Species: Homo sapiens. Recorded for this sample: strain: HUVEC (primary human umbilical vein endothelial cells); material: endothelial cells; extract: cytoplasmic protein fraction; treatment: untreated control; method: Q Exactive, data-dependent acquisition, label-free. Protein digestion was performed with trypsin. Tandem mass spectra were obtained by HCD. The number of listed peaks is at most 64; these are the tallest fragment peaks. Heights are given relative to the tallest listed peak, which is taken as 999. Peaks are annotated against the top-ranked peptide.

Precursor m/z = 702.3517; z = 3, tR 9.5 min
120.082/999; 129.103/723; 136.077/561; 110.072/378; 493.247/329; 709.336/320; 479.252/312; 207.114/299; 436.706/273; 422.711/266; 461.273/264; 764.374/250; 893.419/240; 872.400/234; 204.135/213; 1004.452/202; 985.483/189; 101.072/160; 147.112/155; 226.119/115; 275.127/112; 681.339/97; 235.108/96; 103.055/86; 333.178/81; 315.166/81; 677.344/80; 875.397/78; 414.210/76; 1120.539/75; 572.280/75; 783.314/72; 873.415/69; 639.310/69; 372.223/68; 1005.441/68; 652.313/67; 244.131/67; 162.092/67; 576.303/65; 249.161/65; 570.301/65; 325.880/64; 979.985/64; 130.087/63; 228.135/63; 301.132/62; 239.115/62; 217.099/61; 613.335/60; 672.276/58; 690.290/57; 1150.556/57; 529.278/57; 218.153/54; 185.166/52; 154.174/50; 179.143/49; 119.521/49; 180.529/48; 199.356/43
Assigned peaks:
y1 147.112
y2 204.135
y3 333.178
y4 461.273
y5 576.303
y6 677.344
y7 764.374
y8 893.419
y10 1120.539
b2 235.108
b5 572.280
b6 709.336
b7 872.400
b7(2+) 436.706
b8 985.483
b8(2+) 493.247
b17(2+) 979.985
y1-18 129.103
y1-17 130.087
y3-18 315.166
y8-18 875.397
y9-17 1004.452
b2-18 217.099
a2 207.114
internal VQ 228.135
internal TH 239.115
internal DK 244.131
internal HH 275.127
internal HYL 414.210
Imm-Q 101.072
Imm-H 110.072
Imm-F 120.082
Imm-Y 136.077
Interpretation: FSVTHHYLVQESTDKEGK
Chance of being right: 99%
Molecular formula: C93H141N25O31; Precursor mass error: +5.1 ppm; Bonds covered: 13 of 17; Protein: Rab3 GTPase-activating protein catalytic subunit (RAB3GAP1, Q15042); Location: 72-89; Organism: Homo sapiens